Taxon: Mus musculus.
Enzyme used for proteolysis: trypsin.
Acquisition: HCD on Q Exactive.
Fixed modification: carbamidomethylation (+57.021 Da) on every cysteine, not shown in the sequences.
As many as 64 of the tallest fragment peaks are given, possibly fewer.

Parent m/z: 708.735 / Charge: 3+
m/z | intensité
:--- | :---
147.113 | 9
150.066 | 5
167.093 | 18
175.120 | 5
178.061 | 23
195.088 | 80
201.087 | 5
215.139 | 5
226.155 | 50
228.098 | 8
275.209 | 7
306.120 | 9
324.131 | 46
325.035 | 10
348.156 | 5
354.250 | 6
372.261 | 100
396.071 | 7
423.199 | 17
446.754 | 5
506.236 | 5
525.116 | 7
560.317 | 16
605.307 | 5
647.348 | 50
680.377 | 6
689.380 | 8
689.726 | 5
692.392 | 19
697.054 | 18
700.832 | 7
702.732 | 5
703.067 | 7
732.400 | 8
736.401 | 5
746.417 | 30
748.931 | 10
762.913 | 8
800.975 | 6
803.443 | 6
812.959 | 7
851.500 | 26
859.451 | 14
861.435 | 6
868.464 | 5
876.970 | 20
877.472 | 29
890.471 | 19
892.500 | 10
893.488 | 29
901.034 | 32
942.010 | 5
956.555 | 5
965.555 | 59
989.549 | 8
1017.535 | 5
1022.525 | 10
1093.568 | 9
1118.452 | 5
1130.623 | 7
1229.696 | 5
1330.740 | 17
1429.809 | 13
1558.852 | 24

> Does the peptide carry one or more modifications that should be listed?
No, nothing to report.

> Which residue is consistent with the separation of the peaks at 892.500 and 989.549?
Between the peaks lies a gap of 97.049, matching proline (P), for which the residue mass is 97.053.

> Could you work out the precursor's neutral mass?
2123.183 Da. Working: subtract the proton mass 1.00728 from the m/z, then multiply by 3.

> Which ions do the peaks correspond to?
147.113 -> y1+ | 167.093 -> a2+ | 195.088 -> b2+ | 226.155 -> int(PK) | 275.209 -> y2+ | 306.120 -> b3-H2O+ | 324.131 -> b3+ | 354.250 -> y3-H2O+ | 372.261 -> y3+ | 423.199 -> b4+ | 446.754 -> b8++ | 506.236 -> b5-H2O+ | 605.307 -> b6-H2O+ | 680.377 -> b13-H2O++ | 689.380 -> b13++ | 689.726 -> y18+++ | 702.732 -> p-H2O+++ | 703.067 -> p-H2O+++ 13C | 736.401 -> b7+ | 762.913 -> b14++ | 800.975 -> y14++ | 851.500 -> y15++ | 876.970 -> b16++ | 877.472 -> b16++ 13C | 892.500 -> b8+ | 901.034 -> y16++ | 956.555 -> y17-H2O++ | 965.555 -> y17++ | 989.549 -> b9+

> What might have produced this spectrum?
GHEVTVLRPSTSIFLDPKK
Est. probability: 0.99